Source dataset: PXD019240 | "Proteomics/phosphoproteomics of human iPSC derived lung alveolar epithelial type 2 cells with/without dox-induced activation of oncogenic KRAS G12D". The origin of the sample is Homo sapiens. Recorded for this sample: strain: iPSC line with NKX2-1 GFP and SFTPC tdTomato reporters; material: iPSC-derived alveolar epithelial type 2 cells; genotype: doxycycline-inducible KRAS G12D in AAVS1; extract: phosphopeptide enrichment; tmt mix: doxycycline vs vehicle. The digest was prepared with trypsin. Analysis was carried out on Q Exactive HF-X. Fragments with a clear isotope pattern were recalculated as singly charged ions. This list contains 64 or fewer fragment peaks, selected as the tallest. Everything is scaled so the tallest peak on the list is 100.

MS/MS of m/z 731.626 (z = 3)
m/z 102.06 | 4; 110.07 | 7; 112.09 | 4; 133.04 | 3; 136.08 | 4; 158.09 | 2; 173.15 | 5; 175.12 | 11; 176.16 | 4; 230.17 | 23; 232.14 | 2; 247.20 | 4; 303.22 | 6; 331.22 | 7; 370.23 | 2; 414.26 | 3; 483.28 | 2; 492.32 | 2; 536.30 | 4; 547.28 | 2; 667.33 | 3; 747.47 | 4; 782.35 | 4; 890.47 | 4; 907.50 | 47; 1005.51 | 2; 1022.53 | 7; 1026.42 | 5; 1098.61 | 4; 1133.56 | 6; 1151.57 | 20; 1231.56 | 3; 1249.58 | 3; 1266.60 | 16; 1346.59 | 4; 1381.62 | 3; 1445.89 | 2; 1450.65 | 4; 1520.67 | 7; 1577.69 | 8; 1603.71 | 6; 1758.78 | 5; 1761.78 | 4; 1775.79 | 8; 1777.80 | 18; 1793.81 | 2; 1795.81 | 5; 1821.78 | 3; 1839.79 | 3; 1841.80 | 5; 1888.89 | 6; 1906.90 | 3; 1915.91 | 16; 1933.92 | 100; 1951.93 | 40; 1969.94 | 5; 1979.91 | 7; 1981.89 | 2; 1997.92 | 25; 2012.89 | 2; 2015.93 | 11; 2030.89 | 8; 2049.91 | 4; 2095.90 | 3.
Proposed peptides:
  (+229.16)-TM(+15.99)S(+79.97)S(+79.97)DDEDC(+57.02)SAK(+229.16)GR - 95%
Formula: C73[13C]8H137N21[15N]2O39P2S2
Theoretical neutral mass: 2191.8570 Da
Intensity explained: 33%
Bonds covered: 9 of 13
Protein: Integrator complex subunit 10 (INTS10, Q9NVR2)
Position in protein: 379-392
Taxon: Homo sapiens
Precursor neutral mass: 2191.856 Da
Peaks accounted for: 102.06 [Imm-E], 112.09 [Imm-R-NH3], 133.04 [Imm-C(cam)], 158.09 [y1-NH3], 175.12 [y1], 230.17 [whole tag], 232.14 [y2], 303.22 [a1], 331.22 [b1], 414.26 [b2-CH4SO], 547.28 [b3-H3PO4], 747.47 [y5], 890.47 [y6-NH3], 907.50 [y6], 1005.51 [y7-NH3], 1022.53 [y7], 1133.56 [y8-H2O], 1151.57 [y8], 1249.58 [y9-NH3], 1266.60 [y9], 1381.62 [y10], 1450.65 [y11-H3PO4]